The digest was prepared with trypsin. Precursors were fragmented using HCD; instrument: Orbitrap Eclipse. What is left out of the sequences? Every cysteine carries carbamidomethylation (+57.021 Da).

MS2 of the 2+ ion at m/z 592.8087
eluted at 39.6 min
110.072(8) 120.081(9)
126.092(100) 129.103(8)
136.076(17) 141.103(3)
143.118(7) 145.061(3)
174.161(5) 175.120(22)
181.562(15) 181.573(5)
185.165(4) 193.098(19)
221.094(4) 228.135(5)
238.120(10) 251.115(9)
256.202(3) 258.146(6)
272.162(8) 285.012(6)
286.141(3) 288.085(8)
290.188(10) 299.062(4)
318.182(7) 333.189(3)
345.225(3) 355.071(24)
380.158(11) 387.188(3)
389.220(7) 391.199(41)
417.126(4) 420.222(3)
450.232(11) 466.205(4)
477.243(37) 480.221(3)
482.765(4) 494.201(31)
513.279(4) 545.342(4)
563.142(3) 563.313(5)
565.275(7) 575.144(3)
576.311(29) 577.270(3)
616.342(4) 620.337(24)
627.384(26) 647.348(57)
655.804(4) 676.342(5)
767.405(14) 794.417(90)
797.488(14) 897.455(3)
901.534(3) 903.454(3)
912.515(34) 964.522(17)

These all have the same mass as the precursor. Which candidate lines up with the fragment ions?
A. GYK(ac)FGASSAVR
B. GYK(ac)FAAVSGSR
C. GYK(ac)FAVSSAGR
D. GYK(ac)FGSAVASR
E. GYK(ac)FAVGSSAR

E fits best.

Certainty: 0.99
Peaks accounted for: 175.120: y1, 333.189: y3, 420.222: y4, 477.243: y5, 576.311: y6, 647.348: y7, 794.417: y8, 964.522: y9, 482.765: y9++, 221.094: b2, 391.199: b3, 193.098: a2, 145.061: GS internal, 228.135: AVG internal, 290.188: K(ac)F-CO internal, 318.182: K(ac)F internal, 389.220: K(ac)FA internal, 120.081: F immonium, 126.092: K(ac)-NH3 immonium, 136.076: Y immonium, 143.118: K(ac) immonium